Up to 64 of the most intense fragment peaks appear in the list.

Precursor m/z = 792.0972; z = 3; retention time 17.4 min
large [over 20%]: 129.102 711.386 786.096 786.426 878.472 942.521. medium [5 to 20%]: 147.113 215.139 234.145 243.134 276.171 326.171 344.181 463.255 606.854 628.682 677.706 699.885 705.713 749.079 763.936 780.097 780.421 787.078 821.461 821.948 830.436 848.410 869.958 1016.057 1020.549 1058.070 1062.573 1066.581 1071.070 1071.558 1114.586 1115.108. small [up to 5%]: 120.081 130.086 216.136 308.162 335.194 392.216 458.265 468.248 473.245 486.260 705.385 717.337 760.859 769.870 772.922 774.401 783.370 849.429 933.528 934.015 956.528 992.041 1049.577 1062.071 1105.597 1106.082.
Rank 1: EITFKNDKGEIIRPQAAAGTSK - 0.99
PTMs: none
Formula: C103H172N30O34
Calculated mass: 2373.2652 Da
Mass error: +1.9 ppm
Matched intensity: 82%
Cleavages seen: 15 of 21
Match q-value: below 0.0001
Neutral mass: 2373.270 Da
Order taken from the database: N6-D7, G9-E10, I11-R13, Q15-A17
Peak identities:
- 147.113: y(1)
- 234.145: y(2)
- 335.194: y(3)
- 392.216: y(4)
- 463.255: y(5)
- 830.436: y(9)
- 606.854: y(12) 2+
- 699.885: y(14) 2+
- 763.936: y(15) 2+
- 878.472: y(17) 2+
- 942.521: y(18) 2+
- 1016.057: y(19) 2+
- 677.706: y(19) 3+
- 1066.581: y(20) 2+
- 711.386: y(20) 3+
- 749.079: y(21) 3+
- 243.134: b(2)
- 344.181: b(3)
- 848.410: b(7)
- 772.922: b(13) 2+
- 821.461: b(14) 2+
- 956.528: b(17) 2+
- 992.041: b(18) 2+
- 1020.549: b(19) 2+
- 1071.070: b(20) 2+
- 1114.586: b(21) 2+
- 129.102: y(1)-H2O
- 130.086: y(1)-NH3
- 216.136: y(2)-H2O
- 869.958: y(17)-NH3 2+
- 933.528: y(18)-H2O 2+
- 934.015: y(18)-NH3 2+
- 1058.070: y(20)-NH3 2+
- 326.171: b(3)-H2O
- 473.245: b(4)-H2O
- 1062.071: b(20)-H2O 2+
- 1062.573: b(20)-NH3 2+
- 1105.597: b(21)-H2O 2+
- 1106.082: b(21)-NH3 2+
- 215.139: a(2)
- 786.096: p-H2O 3+
- 786.426: p-NH3 3+
- 276.171: int(FK)
- 120.081: F immonium

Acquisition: Sample organism: Akkermansia muciniphila ATCC BAA-835. Sample conditions: strain: MucT (ATCC BAA-835); material: cells; medium: basal medium; treatment: vehicle control; time: 21 h. The proteins had been digested by trypsin. Instrument = Orbitrap Exploris 480; fragmentation = HCD.